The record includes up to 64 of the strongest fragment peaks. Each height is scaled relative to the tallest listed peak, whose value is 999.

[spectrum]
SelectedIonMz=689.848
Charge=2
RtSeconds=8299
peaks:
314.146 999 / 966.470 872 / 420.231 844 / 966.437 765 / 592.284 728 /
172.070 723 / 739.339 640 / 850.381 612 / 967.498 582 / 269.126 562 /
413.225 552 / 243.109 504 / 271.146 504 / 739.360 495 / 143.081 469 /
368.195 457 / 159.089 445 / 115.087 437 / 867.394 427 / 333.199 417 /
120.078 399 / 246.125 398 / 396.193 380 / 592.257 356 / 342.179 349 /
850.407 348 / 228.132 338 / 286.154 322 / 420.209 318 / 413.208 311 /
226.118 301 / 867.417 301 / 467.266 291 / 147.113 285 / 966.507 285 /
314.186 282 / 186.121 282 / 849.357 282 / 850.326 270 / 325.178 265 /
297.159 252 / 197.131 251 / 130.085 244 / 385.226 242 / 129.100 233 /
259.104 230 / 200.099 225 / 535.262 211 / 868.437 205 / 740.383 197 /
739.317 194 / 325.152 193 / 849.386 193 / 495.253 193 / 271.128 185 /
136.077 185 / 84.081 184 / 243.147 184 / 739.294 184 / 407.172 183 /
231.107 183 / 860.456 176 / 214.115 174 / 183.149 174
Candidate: AAGNVVQFGDSWK [0.99]
Chemical formula: C62H91N17O19
Calculated monoisotopic mass: 1377.6677 Da
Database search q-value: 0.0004
Residues whose order the peaks leave open: none
Labelled peaks: y1 +K = 147.11, y2 +W = 333.20, y3 +S = 420.23, y4 +D = 535.26, y5 +G = 592.28, y6 +F = 739.34, y7 +Q = 867.39, y8 +V = 966.47, b2 +AA = 143.08, b3 +G = 200.10, b4 +N = 314.15, b5 +V = 413.21, y1-18 = 129.10, y1-17 = 130.09, y7-18 = 849.39, y7-17 = 850.38, b5-17 = 396.19, b6-17 = 495.25, a2 = 115.09, a4 = 286.15, int. GN = 172.07, int. NV-28 = 186.12, int. NV = 214.12, int. VQ = 228.13, int. AGN = 243.11, int. AGNV = 342.18, immonium K-17 = 84.08, immonium F = 120.08, immonium W = 159.09

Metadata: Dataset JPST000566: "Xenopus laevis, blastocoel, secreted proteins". The origin of the sample is Xenopus laevis. The digesting enzyme was trypsin.